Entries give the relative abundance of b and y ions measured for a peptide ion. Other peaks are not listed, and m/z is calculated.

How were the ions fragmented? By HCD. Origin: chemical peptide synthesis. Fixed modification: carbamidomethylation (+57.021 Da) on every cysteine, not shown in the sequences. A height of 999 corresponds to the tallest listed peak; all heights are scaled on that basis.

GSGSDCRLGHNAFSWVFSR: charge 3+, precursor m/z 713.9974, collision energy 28
145.0608 65 b2
175.1190 93 y1
262.1510 35 y2
289.1143 13 b4
404.1412 38 b5
409.2194 158 y3
508.2878 180 y4
514.2224 368 b10(2+)
571.2438 715 b11(2+)
606.7624 999 b12(2+)
654.3176 71 y11(2+)
680.2966 372 b13(2+)
694.3671 282 y5
720.2729 56 b7
723.8126 175 b14(2+)
781.3992 659 y6
788.9102 67 y13(2+)
816.8522 72 b15(2+)
833.3571 62 b8
866.3865 68 b16(2+)
868.9255 187 y14(2+)
890.3785 125 b9
926.4390 163 y15(2+)
928.4676 617 y7
939.9207 17 b17(2+)
969.9550 68 y16(2+)
983.4366 22 b18(2+)
998.4658 252 y17(2+)
999.5047 384 y8
1027.4374 80 b10
1113.5476 272 y9

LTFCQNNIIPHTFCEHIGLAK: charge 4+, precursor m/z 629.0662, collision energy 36
147.1128 441 y1
215.1390 495 b2
218.1499 317 y2
319.7029 85 y6(2+)
388.2554 438 y4
438.2204 101 y11(3+)
501.3395 268 y5
588.2975 133 y10(2+)
638.3984 141 y6
656.8270 498 y11(2+)
705.3533 999 y12(2+)
761.8954 126 y13(2+)
764.3396 92 b6
878.3825 102 b7
927.4717 201 y8
1074.5400 195 y9
1175.5878 547 y10
1409.6995 593 y12

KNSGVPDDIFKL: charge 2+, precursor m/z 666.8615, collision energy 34
132.1019 78 y1
243.1452 219 b2
260.1969 999 y2
330.1772 146 b3
387.1987 44 b4
407.2653 341 y3
486.2671 796 b5
520.3494 134 y4
583.3198 29 b6
601.3142 33 b11(2+)
635.3763 124 y5
698.3468 136 b7
813.3737 599 b8
847.4560 794 y7
926.4578 492 b9
946.5244 54 y8
1003.5459 80 y9
1073.5262 438 b10
1090.5779 222 y10
1204.6208 213 y11

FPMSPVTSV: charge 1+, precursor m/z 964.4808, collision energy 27
306.1660 105 y3
463.2010 350 b4
502.2871 999 y5
589.3192 300 y6
659.3221 520 b6
760.3698 217 b7
817.4124 202 y8
847.4019 230 b8

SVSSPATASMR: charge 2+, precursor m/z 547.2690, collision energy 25
175.1190 34 y1
187.1077 505 b2
274.1397 107 b3
361.1718 57 b4
367.1867 490 y7(2+)
393.1915 30 y3
410.7027 77 y8(2+)
454.2187 38 y9(2+)
464.2286 62 y4
529.2617 147 b6
565.2762 64 y5
636.3134 64 y6
733.3661 759 y7
820.3982 204 y8
907.4302 999 y9

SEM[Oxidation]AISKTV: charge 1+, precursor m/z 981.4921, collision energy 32
217.0819 57 b2
219.1339 58 y2
347.2289 206 y3
364.1173 470 b3
434.2609 327 y4
435.1544 999 b4
547.3450 81 y5
548.2385 228 b5
618.3821 70 y6
635.2705 104 b6
864.4131 163 b8

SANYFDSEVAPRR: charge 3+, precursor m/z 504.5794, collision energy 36
159.0764 285 b2
175.1190 257 y1
250.1586 52 y4(2+)
273.1194 70 b3
299.6928 174 y5(2+)
364.2141 42 y6(2+)
407.7301 999 y7(2+)
428.2728 118 y3
465.2436 462 y8(2+)
499.3099 125 y4
538.7778 627 y9(2+)
598.3784 102 y5
620.3094 353 y10(2+)
669.3097 136 b12(2+)
677.3309 321 y11(2+)
712.8495 17 y12(2+)
727.4210 60 y6
814.4530 85 y7
929.4799 74 y8
1076.5483 42 y9

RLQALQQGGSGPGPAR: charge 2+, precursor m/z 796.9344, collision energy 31
175.1190 999 y1
270.1924 105 b2
343.2088 102 y3
398.2510 137 b3
400.2303 89 y4
469.2881 269 b4
497.2831 267 y5
554.3045 175 y6
582.3722 319 b5
698.3580 113 y8
710.4308 422 b6
755.3795 378 y9
838.4894 363 b7
883.4380 383 y10
895.5108 103 b8
952.5323 216 b9
1011.4966 480 y11
1039.5643 390 b10
1096.5858 784 b11
1124.5807 366 y12
1195.6178 271 y13
1250.6600 491 b13
1323.6764 306 y14
1418.7499 546 b15
1436.7605 650 y15